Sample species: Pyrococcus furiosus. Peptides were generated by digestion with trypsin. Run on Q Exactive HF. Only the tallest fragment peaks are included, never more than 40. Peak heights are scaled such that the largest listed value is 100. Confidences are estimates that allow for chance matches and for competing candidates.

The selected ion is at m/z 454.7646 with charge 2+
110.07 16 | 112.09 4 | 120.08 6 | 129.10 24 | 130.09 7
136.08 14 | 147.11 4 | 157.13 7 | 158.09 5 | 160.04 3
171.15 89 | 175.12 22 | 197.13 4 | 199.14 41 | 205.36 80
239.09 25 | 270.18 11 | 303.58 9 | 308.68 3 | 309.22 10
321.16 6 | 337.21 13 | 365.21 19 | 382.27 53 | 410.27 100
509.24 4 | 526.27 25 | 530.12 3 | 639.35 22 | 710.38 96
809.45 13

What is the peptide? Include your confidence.
1) VVAITSYR (99%)

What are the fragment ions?
710.38: y6 | 171.15: a2 | 199.14: b2 | 526.27: y4 | 639.35: y5 | 175.12: y1 | 136.08: immonium Y | 809.45: y7 | 270.18: b3 | 321.16: y2-NH3 | 158.09: y1-NH3 | 509.24: y4-NH3 | 112.09: immonium R-NH3

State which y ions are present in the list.
y1, y4, y5, y6 and y7.